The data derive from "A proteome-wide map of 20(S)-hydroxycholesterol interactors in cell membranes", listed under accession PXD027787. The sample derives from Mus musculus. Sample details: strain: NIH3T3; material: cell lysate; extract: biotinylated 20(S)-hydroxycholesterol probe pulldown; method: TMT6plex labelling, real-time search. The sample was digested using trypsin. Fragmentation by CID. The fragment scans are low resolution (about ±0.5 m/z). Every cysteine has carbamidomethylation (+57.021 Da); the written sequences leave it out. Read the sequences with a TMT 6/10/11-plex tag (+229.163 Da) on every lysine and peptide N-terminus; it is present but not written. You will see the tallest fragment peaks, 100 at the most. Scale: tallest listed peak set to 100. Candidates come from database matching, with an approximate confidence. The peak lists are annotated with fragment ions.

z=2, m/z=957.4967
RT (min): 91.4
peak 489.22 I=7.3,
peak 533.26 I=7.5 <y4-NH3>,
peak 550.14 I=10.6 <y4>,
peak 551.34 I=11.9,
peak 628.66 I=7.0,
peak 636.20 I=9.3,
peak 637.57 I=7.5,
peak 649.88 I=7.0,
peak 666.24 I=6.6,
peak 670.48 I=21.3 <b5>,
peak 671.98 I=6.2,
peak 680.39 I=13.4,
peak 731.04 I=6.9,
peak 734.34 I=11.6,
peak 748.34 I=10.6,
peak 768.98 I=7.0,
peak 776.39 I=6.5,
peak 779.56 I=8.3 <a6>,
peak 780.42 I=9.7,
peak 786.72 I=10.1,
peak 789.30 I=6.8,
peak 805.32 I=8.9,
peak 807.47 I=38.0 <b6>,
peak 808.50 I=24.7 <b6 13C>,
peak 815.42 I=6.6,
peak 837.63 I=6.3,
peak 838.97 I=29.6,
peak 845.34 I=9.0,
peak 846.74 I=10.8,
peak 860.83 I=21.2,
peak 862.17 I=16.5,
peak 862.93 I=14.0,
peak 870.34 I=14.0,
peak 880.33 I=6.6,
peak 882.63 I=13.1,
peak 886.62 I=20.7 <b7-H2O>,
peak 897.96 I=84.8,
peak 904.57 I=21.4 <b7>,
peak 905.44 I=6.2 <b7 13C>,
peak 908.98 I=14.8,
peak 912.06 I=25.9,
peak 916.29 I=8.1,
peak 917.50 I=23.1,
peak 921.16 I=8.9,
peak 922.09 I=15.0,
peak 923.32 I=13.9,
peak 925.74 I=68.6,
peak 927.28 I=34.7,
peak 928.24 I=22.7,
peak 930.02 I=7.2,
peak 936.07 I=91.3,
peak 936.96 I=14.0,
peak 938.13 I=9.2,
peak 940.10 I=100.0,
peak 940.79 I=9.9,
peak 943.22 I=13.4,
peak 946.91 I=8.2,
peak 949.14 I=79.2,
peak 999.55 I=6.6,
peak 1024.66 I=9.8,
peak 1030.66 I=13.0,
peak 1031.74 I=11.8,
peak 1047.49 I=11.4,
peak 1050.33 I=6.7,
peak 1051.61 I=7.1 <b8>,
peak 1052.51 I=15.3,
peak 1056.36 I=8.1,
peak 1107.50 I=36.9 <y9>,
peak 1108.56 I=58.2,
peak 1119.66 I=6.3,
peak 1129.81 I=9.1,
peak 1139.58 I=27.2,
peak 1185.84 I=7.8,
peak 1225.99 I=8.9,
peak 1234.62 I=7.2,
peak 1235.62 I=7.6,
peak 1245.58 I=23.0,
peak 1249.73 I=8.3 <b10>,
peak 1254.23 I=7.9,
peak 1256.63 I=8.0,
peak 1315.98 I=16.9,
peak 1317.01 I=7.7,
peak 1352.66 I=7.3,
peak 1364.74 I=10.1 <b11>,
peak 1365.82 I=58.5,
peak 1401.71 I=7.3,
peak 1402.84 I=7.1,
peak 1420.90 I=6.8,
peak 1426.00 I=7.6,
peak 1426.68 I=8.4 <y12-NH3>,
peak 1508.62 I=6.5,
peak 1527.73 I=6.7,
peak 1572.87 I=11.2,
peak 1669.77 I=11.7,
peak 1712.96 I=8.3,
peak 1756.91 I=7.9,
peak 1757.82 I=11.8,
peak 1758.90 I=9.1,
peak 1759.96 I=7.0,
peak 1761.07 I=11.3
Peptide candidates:
#1 LGAQAHPFVVDCSQR | very high, 99%
Mods: only the fixed ones; Chemical formula: C80[13C]4H133N24[15N]O24S; Calculated mass: 1912.9781 Da; Precursor error: +0.4 ppm; Bond coverage: 6 of 14; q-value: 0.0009; From protein: Estradiol 17-beta-dehydrogenase 11 (Hsd17b11, Q9EQ06); Protein positions: 83-97; Protein's organism: Mus musculus; Precursor neutral mass: 1912.979 Da; Order not shown by the fragments: L1-A5, C12-R15